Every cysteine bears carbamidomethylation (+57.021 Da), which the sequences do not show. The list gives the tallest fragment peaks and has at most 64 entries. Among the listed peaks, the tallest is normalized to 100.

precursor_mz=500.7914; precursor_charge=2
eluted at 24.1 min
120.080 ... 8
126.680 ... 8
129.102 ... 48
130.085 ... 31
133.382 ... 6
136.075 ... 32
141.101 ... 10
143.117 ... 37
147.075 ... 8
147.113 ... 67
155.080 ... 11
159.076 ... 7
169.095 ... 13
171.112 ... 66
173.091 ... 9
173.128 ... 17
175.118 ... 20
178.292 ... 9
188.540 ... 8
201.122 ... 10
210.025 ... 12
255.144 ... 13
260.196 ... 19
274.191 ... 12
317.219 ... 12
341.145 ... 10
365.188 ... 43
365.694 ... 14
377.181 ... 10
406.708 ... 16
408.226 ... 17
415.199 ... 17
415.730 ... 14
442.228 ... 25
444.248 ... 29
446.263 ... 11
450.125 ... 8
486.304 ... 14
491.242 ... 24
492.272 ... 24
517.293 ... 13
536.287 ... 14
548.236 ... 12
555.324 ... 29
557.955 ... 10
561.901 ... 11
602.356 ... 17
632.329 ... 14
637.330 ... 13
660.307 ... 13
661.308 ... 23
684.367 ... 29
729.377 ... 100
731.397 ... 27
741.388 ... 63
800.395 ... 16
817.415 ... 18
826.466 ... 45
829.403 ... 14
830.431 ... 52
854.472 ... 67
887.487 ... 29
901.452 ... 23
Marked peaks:
* 147.113 = y1+
* 260.196 = y2+
* 317.219 = y3+
* 446.263 = y4+
* 731.397 = y7+
* 555.324 = b5+
* 684.367 = b6+
* 741.388 = b7+
* 854.472 = b8+
* 129.102 = y1-H2O+
* 130.085 = y1-NH3+
* 826.466 = y8-H2O+
First choice: RLGVEEGLK
Reliability: very strong
Modified residues: none
Formula: C43H77N13O14
Calculated mass: 999.5713 Da
Precursor error: -3.0 ppm
Cleavages seen: 5 of 8
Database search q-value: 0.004
Neutral mass: 999.568 Da

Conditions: For digestion, trypsin was used. Tandem mass spectra were obtained on LTQ Orbitrap Elite by means of HCD fragmentation.